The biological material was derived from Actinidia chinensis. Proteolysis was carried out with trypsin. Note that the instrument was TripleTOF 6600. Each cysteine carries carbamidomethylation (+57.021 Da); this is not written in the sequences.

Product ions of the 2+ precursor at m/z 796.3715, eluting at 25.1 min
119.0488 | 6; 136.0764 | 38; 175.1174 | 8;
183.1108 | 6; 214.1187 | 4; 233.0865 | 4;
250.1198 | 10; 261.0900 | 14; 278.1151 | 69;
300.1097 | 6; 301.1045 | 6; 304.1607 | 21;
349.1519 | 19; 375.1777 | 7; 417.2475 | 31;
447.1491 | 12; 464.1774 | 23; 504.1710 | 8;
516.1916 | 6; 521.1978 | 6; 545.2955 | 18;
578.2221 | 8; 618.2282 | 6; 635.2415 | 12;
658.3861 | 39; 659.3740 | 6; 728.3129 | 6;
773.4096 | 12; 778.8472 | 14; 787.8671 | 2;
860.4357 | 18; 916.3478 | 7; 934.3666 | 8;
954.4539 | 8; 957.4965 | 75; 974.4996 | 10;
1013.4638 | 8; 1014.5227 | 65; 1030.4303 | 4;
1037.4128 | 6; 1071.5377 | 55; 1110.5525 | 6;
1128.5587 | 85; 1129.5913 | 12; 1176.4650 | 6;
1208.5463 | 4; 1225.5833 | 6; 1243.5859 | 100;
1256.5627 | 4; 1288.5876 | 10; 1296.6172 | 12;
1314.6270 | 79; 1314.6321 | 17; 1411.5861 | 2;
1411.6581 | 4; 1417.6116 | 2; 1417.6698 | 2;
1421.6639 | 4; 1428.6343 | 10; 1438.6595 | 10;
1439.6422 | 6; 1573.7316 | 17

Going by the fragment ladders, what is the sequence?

Since the precursor at m/z 796.3715 has charge 2+, its neutral mass is 1590.728 Da.

y ladder from the C-terminus, baseline water + proton = 19.018:
y1 175.1174: +156.0996 = R
y2 304.1607: +129.0433 = E
y3 417.2475: +113.0868 = L/I
y4 545.2955: +128.0480 = Q
y5 658.3861: +113.0906 = L/I
y6 773.4096: +115.0235 = D
y7 860.4357: +87.0261 = S
y8 957.4965: +97.0608 = P
y9 1014.5227: +57.0262 = G
y10 1071.5377: +57.0150 = G
y11 1128.5587: +57.0210 = G
y12 1243.5859: +115.0272 = D
y13 1314.6270: +71.0411 = A
Taking the last y ion from MH+ leaves 277.11 = possibly N + Y (order not shown)

b ladder, read from the N-terminal end, beginning with a proton (1.007):
b2 278.1151: +277.1078 = possibly N + Y (order not shown)
b3 349.1519: +71.0368 = A
b4 464.1774: +115.0255 = D
b5 521.1978: +57.0204 = G
b6 578.2221: +57.0243 = G
b7 635.2415: +57.0194 = G
b ion 934.3666: +299.1251 = a stretch that the mass alone does not identify
b ion 1288.5876: +354.2210 = a stretch that the mass alone does not identify
b ion 1417.6116: +129.0240 = E
Subtract the last b ion from the whole peptide (MH+, less water): 156.11 = R

Together the steps give (277.1078 Da)ADGGGPSDLQLER, with each open stretch written as its mass. L is written for L/I.

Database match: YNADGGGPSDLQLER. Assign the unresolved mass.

Gap 277.1078 -> YN (277.106)
Its calculated mass is 1590.727 Da, and the precursor gives 1590.728.

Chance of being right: 99%
Peak annotations:
* 1243.5859 = y12
* 1128.5587 = y11
* 1314.6270 = y13
* 957.4965 = y8
* 278.1151 = b2
* 1014.5227 = y9
* 1071.5377 = y10
* 658.3861 = y5
* 136.0764 = imm Y
* 417.2475 = y3
* 464.1774 = b4
* 304.1607 = y2
* 349.1519 = b3
* 545.2955 = y4
* 860.4357 = y7
* 261.0900 = b2-17
* 773.4096 = y6
* 635.2415 = b7
* 1296.6172 = y13-18
* 447.1491 = b4-17
* 250.1198 = a2
* 1288.5876 = b13
* 175.1174 = y1
* 504.1710 = b5-17
* 578.2221 = b6
* 934.3666 = b10
* 916.3478 = b10-18
* 521.1978 = b5
* 1110.5525 = y11-18
* 1225.5833 = y12-18
* 1030.4303 = b11-17
* 1411.6581 = y14-17
* 1417.6116 = b14
* 787.8671 = precursor-17^2